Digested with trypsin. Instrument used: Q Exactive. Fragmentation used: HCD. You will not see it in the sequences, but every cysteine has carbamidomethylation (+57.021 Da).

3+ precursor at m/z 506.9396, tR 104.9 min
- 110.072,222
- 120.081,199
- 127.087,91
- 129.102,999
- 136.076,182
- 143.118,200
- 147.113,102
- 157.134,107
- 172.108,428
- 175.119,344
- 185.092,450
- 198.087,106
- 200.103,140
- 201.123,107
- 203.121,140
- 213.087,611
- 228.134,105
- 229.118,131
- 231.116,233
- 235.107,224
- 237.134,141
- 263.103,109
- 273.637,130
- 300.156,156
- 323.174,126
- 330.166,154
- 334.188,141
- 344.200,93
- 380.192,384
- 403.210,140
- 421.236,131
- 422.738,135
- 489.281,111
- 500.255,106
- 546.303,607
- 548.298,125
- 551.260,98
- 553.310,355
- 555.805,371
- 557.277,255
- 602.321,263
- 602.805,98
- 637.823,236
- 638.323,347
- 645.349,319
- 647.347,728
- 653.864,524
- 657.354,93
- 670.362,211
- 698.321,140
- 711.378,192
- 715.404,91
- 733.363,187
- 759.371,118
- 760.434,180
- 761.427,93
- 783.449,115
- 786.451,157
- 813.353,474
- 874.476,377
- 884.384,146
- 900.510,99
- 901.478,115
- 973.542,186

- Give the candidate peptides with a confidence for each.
  PDPVHVNITGGGVTR, probability 99%

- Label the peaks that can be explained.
  110.072 = immonium H | 175.119 = y1+ | 185.092 = a2+ | 201.123 = internal VT | 213.087 = b2+ | 228.134 = internal NI | 237.134 = internal VH | 273.637 = b5++ | 323.174 = b6++ | 334.188 = internal PVH | 380.192 = b7++ | 489.281 = y5+ | 546.303 = y6+ | 555.805 = y11++ | 645.349 = y13-NH3++ | 647.347 = y7+ | 653.864 = y13++ | 711.378 = y14++ | 759.371 = b7+ | 760.434 = y8+ | 874.476 = y9+ | 973.542 = y10+

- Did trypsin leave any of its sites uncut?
  Missed sites: 0.

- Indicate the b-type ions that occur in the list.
  b2, b5, b6 and b7.

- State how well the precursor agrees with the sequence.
  Error in ppm: +1.3 (calculated m/z 506.9390).